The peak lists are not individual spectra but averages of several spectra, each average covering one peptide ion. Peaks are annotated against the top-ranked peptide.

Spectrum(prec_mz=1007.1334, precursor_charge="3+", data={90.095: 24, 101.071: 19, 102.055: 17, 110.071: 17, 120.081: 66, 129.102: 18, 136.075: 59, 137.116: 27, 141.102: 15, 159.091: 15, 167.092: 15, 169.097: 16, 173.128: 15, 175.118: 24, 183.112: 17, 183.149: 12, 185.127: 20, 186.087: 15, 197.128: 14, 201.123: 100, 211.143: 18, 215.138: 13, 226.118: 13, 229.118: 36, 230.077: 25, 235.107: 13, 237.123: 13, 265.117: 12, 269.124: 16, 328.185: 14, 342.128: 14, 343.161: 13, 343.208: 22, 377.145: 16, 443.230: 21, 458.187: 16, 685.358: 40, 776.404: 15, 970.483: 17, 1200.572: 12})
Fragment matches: 102.055 is imm. E, 110.071 is imm. H, 120.081 is imm. F, 136.075 is imm. Y, 141.102 is PA-CO internal, 169.097 is PA internal, 175.118 is y1+, 186.087 is NA internal, 201.123 is a2+, 229.118 is b2+, 230.077 is ND internal, 237.123 is TY-CO internal, 265.117 is TY internal, 343.161 is b3+, 343.208 is y3+, 377.145 is NDF internal, 458.187 is b4+, 776.404 is y7+, 970.483 is y8+, 1200.572 is y10+
Interpretation: DLNDFATVNATYEAFFTEH[Carbamidomethyl]NATFPAR (confidence 0.90)
Theoretical neutral mass: 3018.3784 Da | Matched intensity: 59% | Cleavages seen: 8 of 25 | Protein: 2-iminobutanoate/2-iminopropanoate deaminase (ridA, P0AF93) | Residues: 80-105 | Protein's organism: Escherichia coli

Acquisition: Sample from Escherichia coli. Peptide fragmentation: HCD.